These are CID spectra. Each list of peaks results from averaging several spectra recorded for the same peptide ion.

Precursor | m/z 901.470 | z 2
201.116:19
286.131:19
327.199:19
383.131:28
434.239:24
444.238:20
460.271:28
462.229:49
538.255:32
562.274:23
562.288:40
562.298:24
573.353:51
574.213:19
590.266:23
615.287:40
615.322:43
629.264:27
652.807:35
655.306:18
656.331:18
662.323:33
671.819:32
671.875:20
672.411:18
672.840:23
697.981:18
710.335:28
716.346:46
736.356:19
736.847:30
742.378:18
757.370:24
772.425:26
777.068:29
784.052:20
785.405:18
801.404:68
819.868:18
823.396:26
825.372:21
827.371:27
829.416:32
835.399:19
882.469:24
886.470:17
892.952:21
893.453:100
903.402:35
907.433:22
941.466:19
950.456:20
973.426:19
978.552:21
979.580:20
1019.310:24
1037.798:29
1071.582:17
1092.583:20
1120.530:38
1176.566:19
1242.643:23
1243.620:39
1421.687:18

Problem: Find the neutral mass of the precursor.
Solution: By the relation M = (m/z − 1.00728) × 2, M is 1800.925 Da.

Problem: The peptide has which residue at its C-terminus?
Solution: Lysine [K].

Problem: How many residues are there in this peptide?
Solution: Peptide length = 17 residues.

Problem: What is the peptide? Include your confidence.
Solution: SLGLSDHDFSAVIEALK, probability 99%

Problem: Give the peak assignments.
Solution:
m/z 201.116: b2
m/z 460.271: y4
m/z 573.353: y5
m/z 615.287: b12^2
m/z 615.322: y11^2
m/z 671.819: b13^2
m/z 672.411: y6
m/z 672.840: y12^2
m/z 710.335: b7
m/z 716.346: y13^2
m/z 736.356: b14^2
m/z 736.847: b14^2 isotope
m/z 801.404: y15^2
m/z 825.372: b8
m/z 892.952: parent-NH3^2
m/z 1092.583: y10

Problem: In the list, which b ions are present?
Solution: b2, b7, b8, b12, b13 and b14.

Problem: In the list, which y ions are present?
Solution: y4, y5, y6, y10, y11, y12, y13 and y15.

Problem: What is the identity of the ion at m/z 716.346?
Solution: The ion y13^2 accounts for m/z 716.346: the last 13 residues (SDHDFSAVIEALK), charge 2+.